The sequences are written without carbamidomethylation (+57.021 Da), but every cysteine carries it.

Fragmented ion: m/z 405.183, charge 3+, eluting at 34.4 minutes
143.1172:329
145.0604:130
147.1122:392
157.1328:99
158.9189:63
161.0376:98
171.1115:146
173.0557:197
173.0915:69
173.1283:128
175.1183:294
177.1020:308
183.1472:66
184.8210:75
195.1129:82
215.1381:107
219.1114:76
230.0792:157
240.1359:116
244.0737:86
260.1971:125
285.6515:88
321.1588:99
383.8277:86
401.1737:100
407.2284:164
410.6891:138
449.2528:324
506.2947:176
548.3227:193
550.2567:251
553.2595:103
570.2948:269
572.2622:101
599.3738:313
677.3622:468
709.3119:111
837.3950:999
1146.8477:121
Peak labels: 147.1122 is y1, 449.2528 is y3, 548.3227 is y4, 677.3622 is y5, 837.3950 is y6, 173.0557 is b2, 230.0792 is b3, 410.6891 is y6-NH3++, 145.0604 is a2
Proposed sequence: DGGFCEVCK[+14.0157]K - 80% or DGGFCEVCKK[+14.0157] - 5%
The site of the modification is ambiguous.
Source protein: Prosaposin (PSAP, P07602)

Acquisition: The origin of the sample is Homo sapiens. Glomeruli laser-microdissected from 10 µm FFPE kidney sections, heat-extracted, trypsin-digested; nanoLC-ESI-MS/MS on Q Exactive or Orbitrap Exploris 480 with Ultimate 3000 RSLCnano, data-dependent acquisition, label-free. Conditions of this sample: material: kidney allograft glomeruli (laser-microdissected, FFPE). The digestion used trypsin.